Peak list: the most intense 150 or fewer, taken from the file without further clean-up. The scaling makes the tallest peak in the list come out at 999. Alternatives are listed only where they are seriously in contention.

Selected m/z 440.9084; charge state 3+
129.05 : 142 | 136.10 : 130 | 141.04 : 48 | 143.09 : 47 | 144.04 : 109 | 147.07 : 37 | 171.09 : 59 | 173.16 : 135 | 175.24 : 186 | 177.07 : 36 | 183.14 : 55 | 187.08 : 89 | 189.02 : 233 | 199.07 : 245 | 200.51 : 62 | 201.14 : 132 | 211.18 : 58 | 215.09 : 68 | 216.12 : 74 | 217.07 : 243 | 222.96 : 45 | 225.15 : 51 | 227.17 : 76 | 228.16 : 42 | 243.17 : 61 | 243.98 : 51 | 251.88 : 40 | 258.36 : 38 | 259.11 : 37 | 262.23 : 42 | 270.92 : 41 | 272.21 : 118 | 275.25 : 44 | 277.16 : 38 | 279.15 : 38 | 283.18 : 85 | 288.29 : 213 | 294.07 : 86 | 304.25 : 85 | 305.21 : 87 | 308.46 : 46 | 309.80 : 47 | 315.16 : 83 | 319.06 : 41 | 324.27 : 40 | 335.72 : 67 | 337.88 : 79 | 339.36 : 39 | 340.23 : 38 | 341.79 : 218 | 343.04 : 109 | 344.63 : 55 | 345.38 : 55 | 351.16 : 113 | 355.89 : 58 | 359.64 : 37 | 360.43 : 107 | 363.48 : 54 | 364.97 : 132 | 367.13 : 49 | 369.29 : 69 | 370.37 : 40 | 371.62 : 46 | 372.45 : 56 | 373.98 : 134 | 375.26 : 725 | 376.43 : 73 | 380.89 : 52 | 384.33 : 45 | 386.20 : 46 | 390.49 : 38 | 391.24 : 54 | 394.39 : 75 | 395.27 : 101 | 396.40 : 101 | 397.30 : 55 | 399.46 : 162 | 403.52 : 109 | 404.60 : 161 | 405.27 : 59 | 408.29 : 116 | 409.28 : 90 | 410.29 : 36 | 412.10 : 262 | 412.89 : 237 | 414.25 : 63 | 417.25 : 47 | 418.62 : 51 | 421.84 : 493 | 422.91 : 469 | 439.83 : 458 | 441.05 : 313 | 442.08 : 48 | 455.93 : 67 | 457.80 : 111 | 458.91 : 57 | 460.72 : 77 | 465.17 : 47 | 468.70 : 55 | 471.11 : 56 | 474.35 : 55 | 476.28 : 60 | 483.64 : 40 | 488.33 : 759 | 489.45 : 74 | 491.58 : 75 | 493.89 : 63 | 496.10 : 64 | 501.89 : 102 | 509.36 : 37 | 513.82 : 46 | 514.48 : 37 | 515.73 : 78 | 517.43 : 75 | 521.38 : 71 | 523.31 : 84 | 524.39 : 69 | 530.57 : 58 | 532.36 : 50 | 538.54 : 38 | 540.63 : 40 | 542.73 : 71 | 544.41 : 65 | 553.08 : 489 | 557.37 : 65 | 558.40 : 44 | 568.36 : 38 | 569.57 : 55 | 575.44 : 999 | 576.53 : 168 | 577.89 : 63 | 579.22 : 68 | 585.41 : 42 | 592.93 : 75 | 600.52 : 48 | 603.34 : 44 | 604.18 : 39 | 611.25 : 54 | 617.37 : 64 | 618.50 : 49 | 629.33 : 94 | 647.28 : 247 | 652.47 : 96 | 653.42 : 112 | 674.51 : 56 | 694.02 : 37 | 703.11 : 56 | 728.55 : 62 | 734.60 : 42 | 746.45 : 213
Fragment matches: y1 at 175.24 | b2 at 217.07 | y2 at 288.29 | b3 at 304.25 | b7++ at 373.98 | y3 at 375.26 | y3 isotope at 376.43 | b8-H2O++ at 408.29 | y4 at 488.33 | y4 isotope at 489.45 | y10++ at 553.08 | y5 at 575.44 | y5 isotope at 576.53 | b6-H2O at 629.33 | b6 at 647.28 | y6 at 674.51 | b7 at 746.45
Candidate peptides:
* DTSKSQVSLSLR (99%)
Molecular formula: C54H97N17O21
Intensity explained: 31%
Cleavages seen: 8 of 11
Protein's organism: Ovis aries
Measured neutral mass: 1319.703 Da

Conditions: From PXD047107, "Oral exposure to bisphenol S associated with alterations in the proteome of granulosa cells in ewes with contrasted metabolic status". Sampled organism(s): Ovis aries. Recorded for this sample: strain: Ile-de-France; material: granulosa cells from preovulatory follicles; fraction: gel band 4. The protease used was trypsin. MS instrument: LTQ Orbitrap Velos. Fragment tolerance: 0.5 m/z.